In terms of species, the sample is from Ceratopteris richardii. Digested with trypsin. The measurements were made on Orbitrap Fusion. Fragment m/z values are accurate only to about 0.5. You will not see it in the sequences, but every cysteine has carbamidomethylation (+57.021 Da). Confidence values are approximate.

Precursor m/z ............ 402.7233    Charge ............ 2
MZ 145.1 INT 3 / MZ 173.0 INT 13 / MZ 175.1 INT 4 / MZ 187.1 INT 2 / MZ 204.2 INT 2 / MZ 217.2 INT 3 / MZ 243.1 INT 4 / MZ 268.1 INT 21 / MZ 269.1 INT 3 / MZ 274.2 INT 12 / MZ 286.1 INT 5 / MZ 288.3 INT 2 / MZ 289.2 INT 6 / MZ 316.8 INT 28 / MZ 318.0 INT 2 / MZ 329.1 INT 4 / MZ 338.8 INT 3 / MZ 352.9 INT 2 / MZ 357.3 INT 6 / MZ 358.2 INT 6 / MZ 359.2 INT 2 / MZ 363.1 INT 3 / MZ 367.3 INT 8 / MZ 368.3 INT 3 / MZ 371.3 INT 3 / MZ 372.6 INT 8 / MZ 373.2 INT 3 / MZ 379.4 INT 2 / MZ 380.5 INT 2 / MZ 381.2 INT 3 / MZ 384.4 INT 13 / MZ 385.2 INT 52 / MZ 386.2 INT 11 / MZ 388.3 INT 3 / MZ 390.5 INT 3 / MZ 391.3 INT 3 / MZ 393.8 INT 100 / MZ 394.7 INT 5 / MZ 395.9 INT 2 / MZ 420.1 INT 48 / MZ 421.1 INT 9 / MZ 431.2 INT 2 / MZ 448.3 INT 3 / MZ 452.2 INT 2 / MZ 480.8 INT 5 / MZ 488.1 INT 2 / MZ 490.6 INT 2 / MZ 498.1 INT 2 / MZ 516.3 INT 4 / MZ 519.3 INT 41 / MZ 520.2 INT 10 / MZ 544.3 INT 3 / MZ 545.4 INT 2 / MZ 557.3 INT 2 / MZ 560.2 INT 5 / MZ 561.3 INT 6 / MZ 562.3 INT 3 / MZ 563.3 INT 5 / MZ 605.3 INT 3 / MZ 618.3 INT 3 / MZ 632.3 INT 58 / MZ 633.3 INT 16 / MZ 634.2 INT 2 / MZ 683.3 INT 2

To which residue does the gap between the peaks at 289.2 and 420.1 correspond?
The peaks are 130.9 apart, matching methionine (M) with residue mass 131.0.

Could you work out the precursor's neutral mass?
Evaluating 2 × (m/z − 1.00728) gives 803.432 Da.

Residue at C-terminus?
It is arginine (R).

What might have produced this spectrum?
ATLVMNR
Probability correct: 0.99

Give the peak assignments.
a2+ 145.1, b2+ 173.0, y1+ 175.1, b3-H2O+ 268.1, b3+ 286.1, y2+ 289.2, y5++ 316.8, b4+ 385.2, b4+ iso1 386.2, precursor-H2O++ 393.8, y3+ 420.1, y3+ iso1 421.1, b5+ 516.3, y4+ 519.3, y4+ iso1 520.2, y5+ 632.3, y5+ iso1 633.3